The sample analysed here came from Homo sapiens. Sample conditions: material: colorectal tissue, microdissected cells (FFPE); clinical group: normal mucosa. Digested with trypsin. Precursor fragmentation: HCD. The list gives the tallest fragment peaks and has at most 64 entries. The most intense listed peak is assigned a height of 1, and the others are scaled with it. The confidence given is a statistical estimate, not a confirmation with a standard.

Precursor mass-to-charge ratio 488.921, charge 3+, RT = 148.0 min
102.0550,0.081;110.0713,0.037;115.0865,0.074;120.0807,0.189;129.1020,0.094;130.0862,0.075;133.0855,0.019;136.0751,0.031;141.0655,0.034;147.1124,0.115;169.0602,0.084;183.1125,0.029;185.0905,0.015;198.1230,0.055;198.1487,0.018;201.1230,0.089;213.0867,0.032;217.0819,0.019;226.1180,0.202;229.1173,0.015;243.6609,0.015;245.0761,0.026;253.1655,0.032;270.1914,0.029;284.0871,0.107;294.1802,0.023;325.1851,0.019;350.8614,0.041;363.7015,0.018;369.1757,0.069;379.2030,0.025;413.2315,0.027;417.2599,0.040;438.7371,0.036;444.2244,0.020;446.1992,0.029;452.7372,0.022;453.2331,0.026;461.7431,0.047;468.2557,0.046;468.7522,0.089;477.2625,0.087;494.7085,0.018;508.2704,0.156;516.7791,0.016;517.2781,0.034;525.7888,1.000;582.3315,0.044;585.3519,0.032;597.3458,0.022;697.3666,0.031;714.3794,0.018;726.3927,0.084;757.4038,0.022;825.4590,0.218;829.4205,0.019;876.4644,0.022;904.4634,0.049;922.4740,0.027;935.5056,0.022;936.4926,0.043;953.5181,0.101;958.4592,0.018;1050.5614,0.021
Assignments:
  147.1124 y1 +K
  294.1802 y2 +F
  597.3458 y4 +RF
  726.3927 y5 +E
  363.7015 y5(2+)
  825.4590 y6 +V
  413.2315 y6(2+)
  953.5181 y7 +Q
  477.2625 y7(2+)
  1050.5614 y8 +P
  525.7888 y8(2+)
  582.3315 y9(2+) +L
  129.1020 y1-H2O
  130.0862 y1-NH3
  935.5056 y7-H2O
  936.4926 y7-NH3
  468.2557 y7-H2O(2+)
  468.7522 y7-NH3(2+)
  516.7791 y8-H2O(2+)
  517.2781 y8-NH3(2+)
  169.0602 b2-H2O
  284.0871 b3-H2O
  102.0550 a1
  198.1230 PQ-CO internal
  201.1230 DL-CO internal
  226.1180 PQ internal
  229.1173 DL internal
  325.1851 PQV internal
  120.0807 imm F
Top candidate: EGDLPQVERFFK (99%)
Modifications: none
Formula: C67H101N17O20
Explained intensity: 72%
Bonds covered: 8 of 11